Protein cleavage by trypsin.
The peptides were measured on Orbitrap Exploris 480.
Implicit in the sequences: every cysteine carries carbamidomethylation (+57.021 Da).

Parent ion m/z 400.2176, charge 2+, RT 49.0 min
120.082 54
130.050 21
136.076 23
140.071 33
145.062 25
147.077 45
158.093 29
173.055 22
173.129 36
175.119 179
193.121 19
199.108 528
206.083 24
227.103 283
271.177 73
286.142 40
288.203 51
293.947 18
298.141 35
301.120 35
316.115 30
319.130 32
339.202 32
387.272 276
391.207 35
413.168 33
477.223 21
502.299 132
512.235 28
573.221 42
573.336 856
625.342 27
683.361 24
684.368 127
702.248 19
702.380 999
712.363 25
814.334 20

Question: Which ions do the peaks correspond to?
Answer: 158.093 -> y(1)-NH3, 175.119 -> y(1), 199.108 -> a(2), 227.103 -> b(2), 271.177 -> y(2)-NH3, 286.142 -> int ADV, 288.203 -> y(2), 298.141 -> b(3), 316.115 -> int EAD, 387.272 -> y(3), 413.168 -> b(4), 502.299 -> y(4), 512.235 -> b(5), 573.336 -> y(5), 684.368 -> y(6)-H2O, 702.380 -> y(6)

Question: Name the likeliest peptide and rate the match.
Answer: PEADVIR - 99%

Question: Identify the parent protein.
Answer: DNA, SC005 (AO090005000386, Q2USK9, Aspergillus oryzae), residues 205 to 211.

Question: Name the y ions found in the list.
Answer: y1, y2, y3, y4, y5 and y6.

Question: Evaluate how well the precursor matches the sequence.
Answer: Referenced to the computed m/z of 400.2191, the error is -3.6 ppm.

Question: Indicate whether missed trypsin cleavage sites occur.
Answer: Count: 0.